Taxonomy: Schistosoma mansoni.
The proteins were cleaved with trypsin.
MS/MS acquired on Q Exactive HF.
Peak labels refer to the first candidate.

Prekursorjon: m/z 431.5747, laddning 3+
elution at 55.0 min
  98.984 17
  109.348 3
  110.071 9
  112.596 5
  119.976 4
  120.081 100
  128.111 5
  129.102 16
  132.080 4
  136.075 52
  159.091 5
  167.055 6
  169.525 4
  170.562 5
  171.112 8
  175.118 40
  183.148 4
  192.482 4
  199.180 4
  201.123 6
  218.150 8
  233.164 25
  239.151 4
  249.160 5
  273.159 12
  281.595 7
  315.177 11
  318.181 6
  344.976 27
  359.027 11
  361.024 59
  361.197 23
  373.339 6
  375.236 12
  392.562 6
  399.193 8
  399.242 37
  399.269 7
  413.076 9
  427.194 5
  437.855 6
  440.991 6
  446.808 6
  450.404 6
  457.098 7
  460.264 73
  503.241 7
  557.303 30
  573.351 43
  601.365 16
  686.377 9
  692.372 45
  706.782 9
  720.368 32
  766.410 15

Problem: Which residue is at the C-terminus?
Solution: The residue is arginine (R).

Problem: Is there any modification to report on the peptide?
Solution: No reportable modification.

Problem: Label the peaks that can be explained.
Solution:
ion	m/z
y1	175.12
y2	361.20
y3	460.26
y4	573.35
b5	557.30
b6	720.37
b2-17	239.15
b2-17^2	120.08
a6	692.37
immonium Y	136.08
immonium W	159.09

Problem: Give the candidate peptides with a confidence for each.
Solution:
  VRDVSYLVWR [0.99]

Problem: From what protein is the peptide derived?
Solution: Sm 20.8 (Sm 20.8, P91804), residues 163 to 172.

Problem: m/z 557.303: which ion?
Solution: m/z 557.303 is assigned as b5, that is, the first 5 residues (VRDVS), charge 1+.

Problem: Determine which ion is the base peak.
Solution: Ion b2-17^2 is the peak at m/z 120.081: the first 2 residues (VR), charge 2+ after loss of ammonia.

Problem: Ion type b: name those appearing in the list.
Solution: b5 and b6.